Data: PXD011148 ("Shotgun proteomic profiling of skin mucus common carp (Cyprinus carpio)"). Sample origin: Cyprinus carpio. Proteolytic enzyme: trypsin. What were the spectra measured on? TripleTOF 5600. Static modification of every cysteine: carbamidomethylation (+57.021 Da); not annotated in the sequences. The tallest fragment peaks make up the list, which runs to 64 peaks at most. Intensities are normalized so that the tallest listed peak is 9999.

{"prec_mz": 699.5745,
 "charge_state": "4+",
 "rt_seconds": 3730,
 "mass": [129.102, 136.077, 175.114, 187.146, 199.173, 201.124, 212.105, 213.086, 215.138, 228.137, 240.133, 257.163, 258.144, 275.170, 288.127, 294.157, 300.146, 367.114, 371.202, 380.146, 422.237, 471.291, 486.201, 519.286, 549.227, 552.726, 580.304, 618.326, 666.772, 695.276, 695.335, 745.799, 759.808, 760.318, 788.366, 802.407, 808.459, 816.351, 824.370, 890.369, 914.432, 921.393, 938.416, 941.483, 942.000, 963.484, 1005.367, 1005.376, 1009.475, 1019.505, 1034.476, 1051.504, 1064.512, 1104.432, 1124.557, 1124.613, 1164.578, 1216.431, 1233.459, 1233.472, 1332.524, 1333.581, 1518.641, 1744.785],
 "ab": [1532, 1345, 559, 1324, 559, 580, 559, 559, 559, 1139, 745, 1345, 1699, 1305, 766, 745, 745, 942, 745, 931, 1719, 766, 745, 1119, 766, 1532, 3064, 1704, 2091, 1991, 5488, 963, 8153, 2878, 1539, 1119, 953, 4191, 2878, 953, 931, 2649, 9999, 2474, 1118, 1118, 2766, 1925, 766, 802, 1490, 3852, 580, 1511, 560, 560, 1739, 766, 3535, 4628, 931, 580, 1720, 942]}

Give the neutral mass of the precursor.
2794.269 Da, where the mass equals 4 times (m/z − 1.00728).

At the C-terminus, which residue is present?
Lysine, K.

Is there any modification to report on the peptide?
No, none.

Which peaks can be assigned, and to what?
ion	m/z
y1-H2O	129.102
y2-NH3	258.144
y2	275.170
y3	422.237
b9++	552.726
y5	580.304
b11++	666.772
b12++	695.276
y6	695.335
b13++	759.808
b14++	816.351
y7	824.370
y8-NH3	921.393
y8	938.416
b8	1005.367
y18-NH3++	1009.475
y9-NH3	1034.476
y9	1051.504
b9	1104.432
y10	1164.578
b10-NH3	1216.431
b10	1233.472
b11	1332.524
b15	1744.785

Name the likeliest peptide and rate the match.
* NDQEHHEDVEVGELLLNEDGTFQK, 0.99

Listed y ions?
y2, y3, y5, y6, y7, y8, y9 and y10.

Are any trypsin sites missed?
Zero.